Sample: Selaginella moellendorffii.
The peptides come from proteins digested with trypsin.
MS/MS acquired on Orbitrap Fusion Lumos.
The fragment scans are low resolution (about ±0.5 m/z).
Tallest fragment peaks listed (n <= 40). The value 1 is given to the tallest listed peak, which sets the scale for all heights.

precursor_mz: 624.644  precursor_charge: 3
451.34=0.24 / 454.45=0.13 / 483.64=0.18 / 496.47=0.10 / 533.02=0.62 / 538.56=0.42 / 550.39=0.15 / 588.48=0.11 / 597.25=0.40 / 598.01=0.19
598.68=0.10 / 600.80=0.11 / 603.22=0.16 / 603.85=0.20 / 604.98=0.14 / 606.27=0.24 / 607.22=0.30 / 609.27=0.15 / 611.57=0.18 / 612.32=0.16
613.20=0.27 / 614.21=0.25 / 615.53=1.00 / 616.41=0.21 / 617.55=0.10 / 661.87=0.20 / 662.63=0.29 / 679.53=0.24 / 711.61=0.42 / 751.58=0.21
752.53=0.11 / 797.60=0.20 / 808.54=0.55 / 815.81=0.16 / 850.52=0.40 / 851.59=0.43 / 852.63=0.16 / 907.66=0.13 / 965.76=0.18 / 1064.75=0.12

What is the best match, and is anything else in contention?
  LETRPAEPAVEEVEM(ox)R 0.99

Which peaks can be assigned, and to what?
{"y3": 451.34, "y4": 550.39, "y5": 679.53, "y6": 808.54, "y7": 907.66, "y7^2": 454.45, "y9^2": 538.56, "y10^2": 603.22, "y14^2": 815.81, "b7": 797.60, "b9": 965.76, "b9^2": 483.64, "b10": 1064.75, "b10^2": 533.02, "b11^2": 597.25, "b13^2": 711.61, "b11-18^2": 588.48}